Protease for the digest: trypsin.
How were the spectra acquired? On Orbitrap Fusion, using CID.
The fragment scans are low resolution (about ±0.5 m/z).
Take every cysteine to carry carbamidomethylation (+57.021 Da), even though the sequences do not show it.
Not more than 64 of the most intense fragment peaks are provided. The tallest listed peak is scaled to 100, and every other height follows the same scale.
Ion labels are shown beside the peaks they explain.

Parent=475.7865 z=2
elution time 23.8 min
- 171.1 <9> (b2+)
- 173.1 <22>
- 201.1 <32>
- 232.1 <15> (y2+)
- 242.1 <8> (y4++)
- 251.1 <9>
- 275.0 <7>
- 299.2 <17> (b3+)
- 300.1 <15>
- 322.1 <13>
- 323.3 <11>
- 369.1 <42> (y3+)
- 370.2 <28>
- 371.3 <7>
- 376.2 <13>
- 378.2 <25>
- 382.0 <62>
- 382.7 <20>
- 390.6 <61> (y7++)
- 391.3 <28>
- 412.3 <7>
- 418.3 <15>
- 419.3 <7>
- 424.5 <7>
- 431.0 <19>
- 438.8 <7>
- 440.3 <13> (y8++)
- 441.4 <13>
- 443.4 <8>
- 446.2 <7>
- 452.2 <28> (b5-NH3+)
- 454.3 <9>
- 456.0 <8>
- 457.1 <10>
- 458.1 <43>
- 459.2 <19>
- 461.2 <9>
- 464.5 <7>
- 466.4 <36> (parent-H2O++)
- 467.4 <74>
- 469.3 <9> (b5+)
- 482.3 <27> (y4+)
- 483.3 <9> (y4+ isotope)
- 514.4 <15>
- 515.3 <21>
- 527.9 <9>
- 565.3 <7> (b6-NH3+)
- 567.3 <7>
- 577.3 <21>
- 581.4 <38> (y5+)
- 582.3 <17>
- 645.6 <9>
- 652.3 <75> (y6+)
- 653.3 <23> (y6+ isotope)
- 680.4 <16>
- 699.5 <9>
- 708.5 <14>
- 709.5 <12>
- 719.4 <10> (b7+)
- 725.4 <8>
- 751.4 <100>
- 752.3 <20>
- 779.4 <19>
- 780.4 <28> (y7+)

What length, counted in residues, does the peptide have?
Residues: 9.

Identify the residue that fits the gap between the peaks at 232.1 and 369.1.
Peak-to-peak difference 137.0; matches histidine (H), residue mass 137.1.

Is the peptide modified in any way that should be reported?
Modifications to report: none.

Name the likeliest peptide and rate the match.
AVQAVLHGR
Match confidence: 0.99

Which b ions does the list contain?
b2, b3, b5 and b7.

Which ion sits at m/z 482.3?
It is y4+ at m/z 482.3: the last 4 residues (LHGR), charge 1+.

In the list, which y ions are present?
y2, y3, y4, y5, y6, y7 and y8.

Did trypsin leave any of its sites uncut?
Count: 0.